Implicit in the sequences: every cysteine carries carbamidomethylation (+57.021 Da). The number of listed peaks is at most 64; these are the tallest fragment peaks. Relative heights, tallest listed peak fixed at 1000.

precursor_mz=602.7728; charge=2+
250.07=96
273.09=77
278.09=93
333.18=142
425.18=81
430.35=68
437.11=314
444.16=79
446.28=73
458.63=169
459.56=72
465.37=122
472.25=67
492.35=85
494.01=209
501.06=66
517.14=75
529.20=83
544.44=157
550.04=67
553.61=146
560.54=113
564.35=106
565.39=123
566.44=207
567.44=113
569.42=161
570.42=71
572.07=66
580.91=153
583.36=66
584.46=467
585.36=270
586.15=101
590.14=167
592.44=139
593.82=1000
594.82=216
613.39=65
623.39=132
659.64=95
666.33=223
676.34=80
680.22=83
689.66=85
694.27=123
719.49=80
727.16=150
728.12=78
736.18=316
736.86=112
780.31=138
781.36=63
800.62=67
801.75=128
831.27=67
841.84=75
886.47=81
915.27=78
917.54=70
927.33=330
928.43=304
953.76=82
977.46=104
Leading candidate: NYFNTAGFDR
Probability: 99%
Alternatives: nothing close
Mods: none
Precursor error: +0.1 ppm
Matched intensity: 32%
Backbone bonds with an ion: 7 of 9
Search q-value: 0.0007
Protein: Magnesium protoporphyrin IX methyltransferase (KP509_34G008000, A0A8T2QJP0)
Location: 125-134
Protein's organism: Ceratopteris richardii
Residues whose order the peaks leave open: N1-Y2, D9-R10
Peak identities:
precursor-H2O++ 593.82
y(8) 927.33
y(3) 437.11
y(6) 666.33
y(4) 494.01
y(7) 780.31
b(6)-NH3 694.27
y(5) 565.39
a(2) 250.07
b(2) 278.09
b(3) 425.18
b(8) 915.27
y(2)-NH3 273.09
y(7) iso1 781.36

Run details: Sample: Ceratopteris richardii. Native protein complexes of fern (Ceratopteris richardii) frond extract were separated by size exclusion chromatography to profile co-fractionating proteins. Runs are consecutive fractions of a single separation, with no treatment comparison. Sample conditions: run type: fraction series; material: frond extract; extract: native extract, size exclusion chromatography. Protein digestion was performed with trypsin. Note that the instrument was Orbitrap Fusion. Fragment m/z values are accurate only to about 0.5.